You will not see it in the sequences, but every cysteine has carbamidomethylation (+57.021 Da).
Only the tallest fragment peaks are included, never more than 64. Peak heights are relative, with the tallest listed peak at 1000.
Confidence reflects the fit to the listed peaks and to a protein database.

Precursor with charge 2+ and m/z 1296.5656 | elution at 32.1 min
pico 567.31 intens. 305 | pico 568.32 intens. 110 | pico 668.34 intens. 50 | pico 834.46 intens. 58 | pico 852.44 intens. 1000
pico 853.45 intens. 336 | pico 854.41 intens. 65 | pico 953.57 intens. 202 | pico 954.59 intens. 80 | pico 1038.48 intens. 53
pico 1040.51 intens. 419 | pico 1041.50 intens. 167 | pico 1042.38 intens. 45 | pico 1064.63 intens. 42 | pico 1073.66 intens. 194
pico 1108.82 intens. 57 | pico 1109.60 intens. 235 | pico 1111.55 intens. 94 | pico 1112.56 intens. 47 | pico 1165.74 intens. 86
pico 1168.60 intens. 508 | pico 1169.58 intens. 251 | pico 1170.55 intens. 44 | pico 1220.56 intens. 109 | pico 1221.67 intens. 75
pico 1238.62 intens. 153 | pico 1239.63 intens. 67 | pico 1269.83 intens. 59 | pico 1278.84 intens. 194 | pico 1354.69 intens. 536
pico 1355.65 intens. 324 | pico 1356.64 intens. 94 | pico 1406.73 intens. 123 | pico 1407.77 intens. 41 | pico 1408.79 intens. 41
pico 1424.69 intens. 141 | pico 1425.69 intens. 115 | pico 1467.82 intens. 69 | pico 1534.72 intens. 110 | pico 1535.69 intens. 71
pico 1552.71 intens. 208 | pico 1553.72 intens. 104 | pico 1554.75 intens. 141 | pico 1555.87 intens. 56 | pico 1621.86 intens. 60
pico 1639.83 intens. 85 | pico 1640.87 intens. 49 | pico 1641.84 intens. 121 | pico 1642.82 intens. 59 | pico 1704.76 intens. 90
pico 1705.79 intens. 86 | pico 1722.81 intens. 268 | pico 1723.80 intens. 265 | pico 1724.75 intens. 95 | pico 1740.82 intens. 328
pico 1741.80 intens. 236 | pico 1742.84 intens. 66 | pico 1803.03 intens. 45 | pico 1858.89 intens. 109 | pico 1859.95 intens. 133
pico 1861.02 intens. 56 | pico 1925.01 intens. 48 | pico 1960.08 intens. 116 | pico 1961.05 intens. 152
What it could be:
- MMIAN(deam)ATGCSSIWGASTPSTPYCK, more likely than not, 80%
Neutral mass: 2591.117 Da
What each peak is: 852.44 is y7+, 1354.69 is y12+, 1168.60 is y11+, 1040.51 is y9+, 853.45 is y7+ 13C, 1740.82 is b17+, 1355.65 is y12+ 13C, 567.31 is y4+, 1722.81 is b17-H2O+, 1169.58 is y11+ 13C, 1741.80 is b17+ 13C, 1552.71 is b15+, 953.57 is y8+, 1073.66 is y20++, 1041.50 is y9+ 13C, 1238.62 is b12+, 1961.05 is y18+ 13C, 1424.69 is b13+, 1554.75 is y14+, 1859.95 is y17+ 13C, 1406.73 is b13-H2O+, 1641.84 is y15+, 1960.08 is y18+, 1425.69 is b13+ 13C, 568.32 is y4+ 13C, 1534.72 is b15-H2O+, 1858.89 is y17+, 1220.56 is b12-H2O+, 1553.72 is b15+ 13C, 1111.55 is y10+, 1165.74 is y22++, 1639.83 is b16+, 954.59 is y8+ 13C, 1467.82 is y13+, 1239.63 is b12+ 13C, 1621.86 is b16-H2O+, 1642.82 is y15+ 13C, 834.46 is y7-H2O+, 1555.87 is y14+ 13C, 1038.48 is b10+, 668.34 is y5+, 1640.87 is b16+ 13C, 1925.01 is b19+, 1112.56 is y10+ 13C, 1064.63 is y20-H2O++

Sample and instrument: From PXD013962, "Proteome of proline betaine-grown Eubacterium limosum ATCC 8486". Sample species: Eubacterium limosum. Sample conditions: strain: ATCC 8486; material: cells; medium: defined medium with 50 mM proline betaine; treatment: growth substrate proline betaine. Proteins were proteolysed with trypsin. The instrument used was Orbitrap Fusion. The fragment scans are low resolution (about ±0.5 m/z).